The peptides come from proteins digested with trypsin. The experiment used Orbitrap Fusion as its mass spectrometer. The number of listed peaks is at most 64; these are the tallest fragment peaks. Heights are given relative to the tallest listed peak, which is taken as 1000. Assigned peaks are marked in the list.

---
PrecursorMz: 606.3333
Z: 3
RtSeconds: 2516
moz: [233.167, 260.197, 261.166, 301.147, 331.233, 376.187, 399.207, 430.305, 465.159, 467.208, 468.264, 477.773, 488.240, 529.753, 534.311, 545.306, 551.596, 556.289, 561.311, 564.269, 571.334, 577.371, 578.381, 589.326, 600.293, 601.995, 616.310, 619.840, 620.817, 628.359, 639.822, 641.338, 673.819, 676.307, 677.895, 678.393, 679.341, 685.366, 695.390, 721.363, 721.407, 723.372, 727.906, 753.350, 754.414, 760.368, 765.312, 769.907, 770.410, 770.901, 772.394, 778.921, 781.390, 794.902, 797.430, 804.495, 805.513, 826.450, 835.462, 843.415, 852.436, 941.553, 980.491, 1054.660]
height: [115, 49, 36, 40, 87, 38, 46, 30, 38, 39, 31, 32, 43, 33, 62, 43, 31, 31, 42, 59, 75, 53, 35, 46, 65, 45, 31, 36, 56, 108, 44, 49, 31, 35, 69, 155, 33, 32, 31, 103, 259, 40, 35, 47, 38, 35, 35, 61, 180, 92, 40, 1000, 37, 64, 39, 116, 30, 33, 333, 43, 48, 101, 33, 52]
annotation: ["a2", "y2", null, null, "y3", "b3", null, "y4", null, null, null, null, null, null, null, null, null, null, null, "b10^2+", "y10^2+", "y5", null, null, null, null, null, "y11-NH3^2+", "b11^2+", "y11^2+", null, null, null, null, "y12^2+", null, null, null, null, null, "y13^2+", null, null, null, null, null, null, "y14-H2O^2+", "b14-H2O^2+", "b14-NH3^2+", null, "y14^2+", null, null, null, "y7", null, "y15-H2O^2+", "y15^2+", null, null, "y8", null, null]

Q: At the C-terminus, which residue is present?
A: K, lysine.

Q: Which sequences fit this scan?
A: FLDSVNSLHNIFVAIK (confidence 0.99)

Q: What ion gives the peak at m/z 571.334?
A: m/z 571.334 is due to y10^2+, that is, the last 10 residues (SLHNIFVAIK), charge 2+.

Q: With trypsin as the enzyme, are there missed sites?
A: Missed sites: 0.

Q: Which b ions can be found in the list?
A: b3, b10 and b11.

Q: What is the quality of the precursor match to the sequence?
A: m/z calculated: 606.3367. Resulting error: -5.6 ppm.